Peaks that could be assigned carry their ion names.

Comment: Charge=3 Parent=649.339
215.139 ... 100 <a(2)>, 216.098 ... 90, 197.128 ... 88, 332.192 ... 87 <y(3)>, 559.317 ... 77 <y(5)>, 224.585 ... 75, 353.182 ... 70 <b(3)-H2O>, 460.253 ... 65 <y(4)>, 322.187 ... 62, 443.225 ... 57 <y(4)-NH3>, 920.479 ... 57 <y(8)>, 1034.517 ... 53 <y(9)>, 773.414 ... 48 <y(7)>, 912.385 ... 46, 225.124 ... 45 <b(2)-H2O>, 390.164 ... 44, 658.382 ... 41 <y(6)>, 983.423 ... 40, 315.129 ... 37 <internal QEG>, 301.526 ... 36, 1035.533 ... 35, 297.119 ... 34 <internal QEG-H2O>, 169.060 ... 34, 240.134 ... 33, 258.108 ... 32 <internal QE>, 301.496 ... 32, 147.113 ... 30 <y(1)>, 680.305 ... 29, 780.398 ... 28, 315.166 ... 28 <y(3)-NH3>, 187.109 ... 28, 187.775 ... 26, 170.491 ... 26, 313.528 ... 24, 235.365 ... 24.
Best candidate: ELQEGQKVNFDVVQGQK [0.99]
Modifications: none
Monoisotopic mass: 1944.9905 Da
Matched intensity: 52%
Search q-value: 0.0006
From protein: Cold-shock protein (OGH68_01050, A0ABY6I040)
Organism: Streptomyces peucetius
Stretches of unproven order: E1-V8, G15-Q16

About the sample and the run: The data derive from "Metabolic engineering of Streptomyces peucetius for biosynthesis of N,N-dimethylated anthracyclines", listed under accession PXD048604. Derived from Streptomyces peucetius subsp. caesius. Proteins were digested with trypsin. Acquisition details: instrument Q Exactive HF, fragmentation HCD.